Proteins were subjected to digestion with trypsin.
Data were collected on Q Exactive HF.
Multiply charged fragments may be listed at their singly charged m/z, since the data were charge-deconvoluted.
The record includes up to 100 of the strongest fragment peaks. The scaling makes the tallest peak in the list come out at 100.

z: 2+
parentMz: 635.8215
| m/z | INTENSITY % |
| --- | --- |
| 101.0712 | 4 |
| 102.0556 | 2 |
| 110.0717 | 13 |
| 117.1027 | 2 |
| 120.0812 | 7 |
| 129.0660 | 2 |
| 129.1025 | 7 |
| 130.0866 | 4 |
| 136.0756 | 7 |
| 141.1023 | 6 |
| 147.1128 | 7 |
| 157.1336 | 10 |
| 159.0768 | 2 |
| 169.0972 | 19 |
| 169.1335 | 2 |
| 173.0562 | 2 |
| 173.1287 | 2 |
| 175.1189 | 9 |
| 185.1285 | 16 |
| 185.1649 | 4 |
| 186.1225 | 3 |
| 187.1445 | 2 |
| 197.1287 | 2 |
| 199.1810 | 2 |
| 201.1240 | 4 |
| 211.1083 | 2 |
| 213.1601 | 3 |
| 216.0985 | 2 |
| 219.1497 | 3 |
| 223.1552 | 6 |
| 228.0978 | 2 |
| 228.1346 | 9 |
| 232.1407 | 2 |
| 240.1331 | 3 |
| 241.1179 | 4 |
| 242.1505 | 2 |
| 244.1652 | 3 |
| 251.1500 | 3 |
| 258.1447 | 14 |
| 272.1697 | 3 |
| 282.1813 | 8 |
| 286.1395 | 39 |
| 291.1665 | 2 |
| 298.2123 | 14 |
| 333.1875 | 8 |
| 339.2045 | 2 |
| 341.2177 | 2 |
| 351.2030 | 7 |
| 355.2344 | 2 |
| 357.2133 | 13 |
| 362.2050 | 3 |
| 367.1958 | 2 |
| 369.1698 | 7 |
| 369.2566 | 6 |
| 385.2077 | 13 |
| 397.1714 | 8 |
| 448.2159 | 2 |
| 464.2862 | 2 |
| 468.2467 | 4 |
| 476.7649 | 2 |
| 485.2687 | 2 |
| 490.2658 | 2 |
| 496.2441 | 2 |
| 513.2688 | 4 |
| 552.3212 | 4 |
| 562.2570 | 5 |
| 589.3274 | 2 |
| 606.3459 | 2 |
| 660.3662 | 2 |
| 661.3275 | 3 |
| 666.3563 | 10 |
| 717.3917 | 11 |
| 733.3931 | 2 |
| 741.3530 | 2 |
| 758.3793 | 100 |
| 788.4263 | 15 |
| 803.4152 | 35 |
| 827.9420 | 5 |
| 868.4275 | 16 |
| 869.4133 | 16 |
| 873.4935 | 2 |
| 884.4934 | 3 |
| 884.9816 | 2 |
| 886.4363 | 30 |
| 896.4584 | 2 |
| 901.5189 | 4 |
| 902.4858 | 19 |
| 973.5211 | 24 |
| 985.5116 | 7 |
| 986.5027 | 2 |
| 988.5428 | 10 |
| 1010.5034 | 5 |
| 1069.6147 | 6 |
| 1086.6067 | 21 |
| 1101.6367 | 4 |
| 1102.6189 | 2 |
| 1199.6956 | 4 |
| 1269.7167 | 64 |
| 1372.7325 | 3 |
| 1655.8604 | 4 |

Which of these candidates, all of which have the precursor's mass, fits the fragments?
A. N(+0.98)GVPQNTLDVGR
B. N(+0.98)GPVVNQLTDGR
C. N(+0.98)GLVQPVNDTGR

C. Series b and y, matched ions: 6 for A, 8 for B and 13 for C.

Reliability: very strong, 98%
Peak assignments: 175.1189 [y(1)], 232.1407 [y(2)], 333.1875 [y(3)], 448.2159 [y(4)], 562.2570 [y(5)], 661.3275 [y(6)], 758.3793 [y(7)], 886.4363 [y(8)], 985.5116 [y(9)], 173.0562 [b(2)], 286.1395 [b(3)], 385.2077 [b(4)], 513.2688 [b(5)], 741.3530 [y(7)-NH3], 868.4275 [y(8)-H2O], 869.4133 [y(8)-NH3], 367.1958 [b(4)-H2O], 496.2441 [b(5)-NH3], 258.1447 [a(3)], 357.2133 [a(4)], 485.2687 [a(5)], 341.2177 [LVQ internal], 101.0712 [imm(Q)]